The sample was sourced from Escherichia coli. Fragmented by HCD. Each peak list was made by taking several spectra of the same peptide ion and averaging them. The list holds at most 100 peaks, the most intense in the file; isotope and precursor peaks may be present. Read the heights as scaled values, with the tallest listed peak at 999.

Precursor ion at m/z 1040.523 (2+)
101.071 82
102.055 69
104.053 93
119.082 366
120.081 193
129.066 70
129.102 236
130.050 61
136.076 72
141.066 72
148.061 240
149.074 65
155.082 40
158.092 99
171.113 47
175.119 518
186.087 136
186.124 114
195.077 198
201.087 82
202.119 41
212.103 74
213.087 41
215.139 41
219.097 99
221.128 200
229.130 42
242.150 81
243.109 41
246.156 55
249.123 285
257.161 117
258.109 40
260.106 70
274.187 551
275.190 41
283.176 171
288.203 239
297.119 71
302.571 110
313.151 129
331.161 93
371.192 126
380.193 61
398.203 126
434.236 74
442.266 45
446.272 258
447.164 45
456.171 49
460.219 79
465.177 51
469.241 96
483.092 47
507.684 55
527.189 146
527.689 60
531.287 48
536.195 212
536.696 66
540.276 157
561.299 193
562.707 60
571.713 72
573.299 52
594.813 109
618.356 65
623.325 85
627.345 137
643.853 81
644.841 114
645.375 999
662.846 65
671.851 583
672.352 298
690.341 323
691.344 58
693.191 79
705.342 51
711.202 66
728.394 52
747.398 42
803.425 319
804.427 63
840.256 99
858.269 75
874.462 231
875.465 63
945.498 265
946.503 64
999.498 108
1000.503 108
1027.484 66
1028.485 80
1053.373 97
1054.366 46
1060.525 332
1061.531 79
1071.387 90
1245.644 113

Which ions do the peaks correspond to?
y13²⁺ (671.851); y1 (175.119); y10 (1060.525); y6 (690.341); y7 (803.425); y13²⁺ M+1 (672.352); y9 (945.498); y4 (446.272); y8 (874.462); immonium F (120.081); y5 (561.299); internal PGK (283.176); internal PGKDAA (540.276); b3-CH4SO (313.151); internal DAAL (371.192); internal PGKD (398.203); y12 (1245.644); y11²⁺ (594.813); y1-NH3 (158.092); internal PGKDA (469.241); immonium M (104.053); internal TQT (331.161); y12²⁺ (623.325); immonium Q (101.071); y10 M+1 (1061.531); immonium E (102.055); y13-H2O²⁺ (662.846); y9 M+1 (946.503); y7 M+1 (804.427); y8 M+1 (875.465); y6 M+1 (691.344); y2 (246.156); y14²⁺ (728.394); y2-NH3 (229.130); internal DAA (258.109)

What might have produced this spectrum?
1. M(ox)TQTFIPGKDAALEDSIAR, probability 0.99

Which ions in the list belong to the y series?
y1, y2, y4, y5, y6, y7, y8, y9, y10, y11, y12, y13 and y14.